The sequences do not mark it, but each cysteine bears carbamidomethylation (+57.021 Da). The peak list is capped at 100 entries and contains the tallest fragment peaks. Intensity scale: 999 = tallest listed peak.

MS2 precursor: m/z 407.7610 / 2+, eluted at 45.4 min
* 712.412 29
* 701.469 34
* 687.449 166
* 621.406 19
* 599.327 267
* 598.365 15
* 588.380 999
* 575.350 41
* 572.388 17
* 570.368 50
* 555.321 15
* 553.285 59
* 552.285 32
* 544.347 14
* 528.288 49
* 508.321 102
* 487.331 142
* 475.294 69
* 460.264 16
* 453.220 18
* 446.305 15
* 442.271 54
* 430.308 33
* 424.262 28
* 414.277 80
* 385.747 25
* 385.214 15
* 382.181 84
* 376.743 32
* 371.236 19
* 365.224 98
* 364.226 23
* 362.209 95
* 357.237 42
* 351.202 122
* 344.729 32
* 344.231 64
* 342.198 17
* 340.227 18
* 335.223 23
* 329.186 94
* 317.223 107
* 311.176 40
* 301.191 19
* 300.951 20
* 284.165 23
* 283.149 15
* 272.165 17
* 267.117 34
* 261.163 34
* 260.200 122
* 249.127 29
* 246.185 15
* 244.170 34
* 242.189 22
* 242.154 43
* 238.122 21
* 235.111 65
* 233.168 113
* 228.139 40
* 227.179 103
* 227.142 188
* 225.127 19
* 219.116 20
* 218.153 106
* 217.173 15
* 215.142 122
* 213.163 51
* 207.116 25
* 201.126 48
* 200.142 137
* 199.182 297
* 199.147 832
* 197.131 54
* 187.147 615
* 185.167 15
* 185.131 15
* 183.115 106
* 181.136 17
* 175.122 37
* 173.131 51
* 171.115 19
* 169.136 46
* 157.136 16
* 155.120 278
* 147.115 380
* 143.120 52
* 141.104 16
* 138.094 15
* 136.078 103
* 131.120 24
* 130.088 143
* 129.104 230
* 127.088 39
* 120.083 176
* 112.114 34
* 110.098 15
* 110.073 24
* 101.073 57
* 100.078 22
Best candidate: [Delta:H(2)C(2)]-TVTGLGLK
Estimated probability: 80%
Lower-ranked matches: n/a
Neutral mass: 813.507 Da
Fragment annotation:
  100.078 a1+
  129.104 y1-H2O+
  130.088 y1-NH3+
  147.115 y1+
  199.147 a2+
  227.142 b2+
  228.139 int. GLG
  242.189 y2-H2O+
  244.170 y5++
  260.200 y2+
  272.165 int. TGL
  317.223 y3+
  329.186 int. TGLG
  335.223 y7-H2O++
  344.231 y7++
  371.236 int. VTGL
  385.214 b4+
  430.308 y4+
  487.331 y5+
  555.321 b6+
  570.368 y6-H2O+
  588.380 y6+
  687.449 y7+

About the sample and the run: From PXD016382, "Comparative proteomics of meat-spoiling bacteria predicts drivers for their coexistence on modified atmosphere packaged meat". Conditions of this sample: material: bacterial cells; medium: meat simulation medium; time: exponential growth phase. Proteins were subjected to digestion with trypsin. Instrument = Q Exactive HF-X; fragmentation = HCD.